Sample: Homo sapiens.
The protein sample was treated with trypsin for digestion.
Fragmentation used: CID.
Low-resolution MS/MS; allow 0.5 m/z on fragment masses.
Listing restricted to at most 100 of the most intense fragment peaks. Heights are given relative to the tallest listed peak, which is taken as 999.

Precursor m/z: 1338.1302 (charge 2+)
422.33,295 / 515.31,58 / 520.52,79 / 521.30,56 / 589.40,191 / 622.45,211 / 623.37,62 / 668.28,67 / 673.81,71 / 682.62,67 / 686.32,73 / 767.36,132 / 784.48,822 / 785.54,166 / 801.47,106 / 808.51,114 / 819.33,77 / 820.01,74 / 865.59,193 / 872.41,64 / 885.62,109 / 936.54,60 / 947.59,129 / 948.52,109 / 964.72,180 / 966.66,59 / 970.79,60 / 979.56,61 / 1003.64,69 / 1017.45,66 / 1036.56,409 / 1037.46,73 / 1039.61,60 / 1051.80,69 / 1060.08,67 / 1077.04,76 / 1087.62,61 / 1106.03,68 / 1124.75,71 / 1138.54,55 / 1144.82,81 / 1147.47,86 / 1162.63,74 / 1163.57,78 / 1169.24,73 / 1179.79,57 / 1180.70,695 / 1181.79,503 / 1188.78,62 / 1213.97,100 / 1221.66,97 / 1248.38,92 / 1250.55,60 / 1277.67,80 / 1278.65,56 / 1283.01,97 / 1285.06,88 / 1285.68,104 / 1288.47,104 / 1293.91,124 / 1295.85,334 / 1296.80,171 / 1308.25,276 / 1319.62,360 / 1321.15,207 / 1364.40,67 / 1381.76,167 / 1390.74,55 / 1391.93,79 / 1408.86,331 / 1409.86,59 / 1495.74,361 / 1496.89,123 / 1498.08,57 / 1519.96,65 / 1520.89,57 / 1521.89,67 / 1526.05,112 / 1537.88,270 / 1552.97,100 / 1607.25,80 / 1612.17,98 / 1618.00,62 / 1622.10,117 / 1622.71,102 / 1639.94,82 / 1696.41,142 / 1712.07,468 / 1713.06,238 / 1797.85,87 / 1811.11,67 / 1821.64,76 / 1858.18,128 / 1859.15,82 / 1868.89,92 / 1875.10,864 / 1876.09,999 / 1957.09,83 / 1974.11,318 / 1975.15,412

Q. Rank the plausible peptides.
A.
* ANQQFLVYC[+71.0371]EIDGSGNGWTVFQK: fairly confident

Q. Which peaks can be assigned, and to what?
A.
y3 422.33
b5 589.40
y5 622.45
y5 iso1 623.37
b7-NH3 784.48
b7-NH3 iso1 785.54
b7 801.47
y6 808.51
y7 865.59
a8 936.54
b8-NH3 947.59
b8 964.72
y8 979.56
y9 1036.56
y9 iso1 1037.46
b9 1138.54
y11-H2O 1162.63
y11-NH3 1163.57
y11 1180.70
y11 iso1 1181.79
b10-NH3 1250.55
y12-H2O 1277.67
y22-H2O^2 1293.91
y12 1295.85
y12 iso1 1296.80
y13-H2O 1390.74
y13-NH3 1391.93
y13 1408.86
y13 iso1 1409.86
b12 1495.74
b12 iso1 1496.89
y14-H2O 1519.96
y14 1537.88
b13 1552.97
b14-NH3 1622.71
b14 1639.94
y15 1712.07
y15 iso1 1713.06
b16 1811.11
y16 1875.10
y16 iso1 1876.09
y17-NH3 1957.09
y17 1974.11
y17 iso1 1975.15

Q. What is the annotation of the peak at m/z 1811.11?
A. m/z 1811.11, ion b16, the first 16 residues (ANQQFLVYCEIDGSGN), charge 1+.

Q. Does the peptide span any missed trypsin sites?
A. None present.

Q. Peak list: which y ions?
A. y3, y5, y6, y7, y8, y9, y11, y12, y13, y14, y15, y16 and y17.